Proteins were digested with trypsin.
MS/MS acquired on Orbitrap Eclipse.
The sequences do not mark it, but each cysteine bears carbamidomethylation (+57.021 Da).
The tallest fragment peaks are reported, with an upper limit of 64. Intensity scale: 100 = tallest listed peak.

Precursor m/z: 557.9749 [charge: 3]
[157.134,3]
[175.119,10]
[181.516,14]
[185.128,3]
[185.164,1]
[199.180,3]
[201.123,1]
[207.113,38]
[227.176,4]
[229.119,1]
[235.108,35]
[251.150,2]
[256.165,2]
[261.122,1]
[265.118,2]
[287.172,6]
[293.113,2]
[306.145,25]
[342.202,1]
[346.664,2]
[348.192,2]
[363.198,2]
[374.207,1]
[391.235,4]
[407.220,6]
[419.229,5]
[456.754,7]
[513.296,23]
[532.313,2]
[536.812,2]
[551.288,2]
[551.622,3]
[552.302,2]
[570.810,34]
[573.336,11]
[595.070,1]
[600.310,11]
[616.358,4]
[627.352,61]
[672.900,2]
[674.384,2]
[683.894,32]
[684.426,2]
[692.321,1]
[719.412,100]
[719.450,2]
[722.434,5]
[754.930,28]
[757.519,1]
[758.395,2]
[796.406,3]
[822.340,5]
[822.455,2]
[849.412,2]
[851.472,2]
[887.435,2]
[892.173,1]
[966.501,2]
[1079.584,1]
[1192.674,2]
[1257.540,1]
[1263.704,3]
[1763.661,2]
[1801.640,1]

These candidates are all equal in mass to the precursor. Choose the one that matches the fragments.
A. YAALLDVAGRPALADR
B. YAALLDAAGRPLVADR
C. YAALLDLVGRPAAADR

C (YAALLDLVGRPAAADR). b and y ions with a match: 11 for A, 13 for B and 15 for C.

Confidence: 0.99
Peak assignments: 175.119 y1+, 600.310 y6+, 407.220 y8++, 456.754 y9++, 513.296 y10++, 570.810 y11++, 627.352 y12++, 683.894 y13++, 719.412 y14++, 754.930 y15++, 235.108 b2+, 306.145 b3+, 419.229 b4+, 532.313 b5+, 536.812 b10++, 796.406 y8-NH3+, 207.113 a2+, 391.235 a4+, 552.302 precursor-NH3+++, 157.134 int(AL-CO), 185.128 int(AL), 199.180 int(LL-CO), 201.123 int(LD-CO), 227.176 int(LL), 229.119 int(LD), 256.165 int(AAL), 342.202 int(LLD)